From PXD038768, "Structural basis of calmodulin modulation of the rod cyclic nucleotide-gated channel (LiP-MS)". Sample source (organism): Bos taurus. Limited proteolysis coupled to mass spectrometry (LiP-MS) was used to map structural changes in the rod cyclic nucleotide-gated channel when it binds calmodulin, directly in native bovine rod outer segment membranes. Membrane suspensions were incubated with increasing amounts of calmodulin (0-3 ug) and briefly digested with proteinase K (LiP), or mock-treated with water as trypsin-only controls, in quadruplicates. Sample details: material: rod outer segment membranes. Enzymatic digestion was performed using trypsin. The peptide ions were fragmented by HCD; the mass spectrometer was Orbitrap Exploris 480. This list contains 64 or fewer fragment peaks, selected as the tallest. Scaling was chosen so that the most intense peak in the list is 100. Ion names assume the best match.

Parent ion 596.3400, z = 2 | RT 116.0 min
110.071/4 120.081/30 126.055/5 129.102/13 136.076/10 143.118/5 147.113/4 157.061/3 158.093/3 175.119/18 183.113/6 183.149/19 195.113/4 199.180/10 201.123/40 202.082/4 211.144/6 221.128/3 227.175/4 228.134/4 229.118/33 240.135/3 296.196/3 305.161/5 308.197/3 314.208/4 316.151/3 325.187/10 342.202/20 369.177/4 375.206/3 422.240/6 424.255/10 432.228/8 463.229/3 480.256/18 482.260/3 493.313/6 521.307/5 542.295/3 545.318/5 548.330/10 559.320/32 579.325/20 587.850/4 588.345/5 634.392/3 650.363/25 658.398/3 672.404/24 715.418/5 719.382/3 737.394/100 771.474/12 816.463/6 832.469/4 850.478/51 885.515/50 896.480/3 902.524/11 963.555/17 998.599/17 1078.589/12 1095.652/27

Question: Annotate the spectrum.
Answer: y(1) (175.119), y(4) (480.256), y(5) (579.325), y(6) (650.363), y(7) (737.394), y(8) (850.478), y(9) (963.555), y(10) (1078.589), b(2) (229.118), b(3) (342.202), y(1)-NH3 (158.093), y(2)-NH3 (305.161), y(4)-NH3 (463.229), y(7)-H2O (719.382), y(8)-H2O (832.469), a(2) (201.123), a(3) (314.208), IL-CO internal (199.180), IL internal (227.175), AVG internal (228.134), imm F (120.081)

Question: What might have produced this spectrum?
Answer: {"LDILSAVGTFR": 0.99}

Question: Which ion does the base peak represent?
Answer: The peak at m/z 737.394 is the ion y(7), which here means the last 7 residues (SAVGTFR), charge 1+.

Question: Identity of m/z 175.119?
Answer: The identity of the m/z 175.119 peak is y(1): the last residue (R), charge 1+.

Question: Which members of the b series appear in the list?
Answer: b2 and b3.

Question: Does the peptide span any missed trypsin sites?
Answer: None present.